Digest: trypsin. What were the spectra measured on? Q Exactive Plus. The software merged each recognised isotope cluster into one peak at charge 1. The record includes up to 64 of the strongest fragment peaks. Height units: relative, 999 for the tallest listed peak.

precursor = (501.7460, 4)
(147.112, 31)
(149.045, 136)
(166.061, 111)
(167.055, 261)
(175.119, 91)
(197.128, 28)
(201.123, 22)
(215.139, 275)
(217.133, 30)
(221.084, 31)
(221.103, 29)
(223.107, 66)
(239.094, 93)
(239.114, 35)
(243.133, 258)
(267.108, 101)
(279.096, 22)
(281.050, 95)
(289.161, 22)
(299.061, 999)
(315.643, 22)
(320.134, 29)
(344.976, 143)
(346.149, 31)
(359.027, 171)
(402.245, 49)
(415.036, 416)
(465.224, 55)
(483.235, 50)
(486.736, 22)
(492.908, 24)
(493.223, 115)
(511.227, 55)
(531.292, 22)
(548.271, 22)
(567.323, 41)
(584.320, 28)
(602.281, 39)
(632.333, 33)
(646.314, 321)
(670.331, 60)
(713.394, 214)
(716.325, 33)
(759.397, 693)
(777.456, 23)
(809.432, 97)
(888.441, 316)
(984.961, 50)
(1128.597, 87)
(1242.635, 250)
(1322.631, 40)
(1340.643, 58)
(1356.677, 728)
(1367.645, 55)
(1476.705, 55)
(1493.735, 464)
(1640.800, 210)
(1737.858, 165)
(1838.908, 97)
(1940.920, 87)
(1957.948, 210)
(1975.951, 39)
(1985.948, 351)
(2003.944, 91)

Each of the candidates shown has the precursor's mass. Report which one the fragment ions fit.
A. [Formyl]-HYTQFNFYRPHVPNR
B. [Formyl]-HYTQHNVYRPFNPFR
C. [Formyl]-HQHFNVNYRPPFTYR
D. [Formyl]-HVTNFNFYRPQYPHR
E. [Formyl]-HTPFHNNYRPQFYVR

E, i.e. [Formyl]-HTPFHNNYRPQFYVR.

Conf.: fairly high, 90%
Assigned peaks: 166.061 b1; 175.119 y1; 239.114 a2; 267.108 b2; 315.643 b5-H2O++; 346.149 b3-H2O; 483.235 a4; 493.223 b4-H2O; 511.227 b4; 584.320 y4; 670.331 y10-NH3++; 809.432 y6; 1128.597 y8; 1242.635 y9; 1356.677 y10; 1476.705 y11-NH3; 1493.735 y11; 1640.800 y12; 1737.858 y13; 1838.908 y14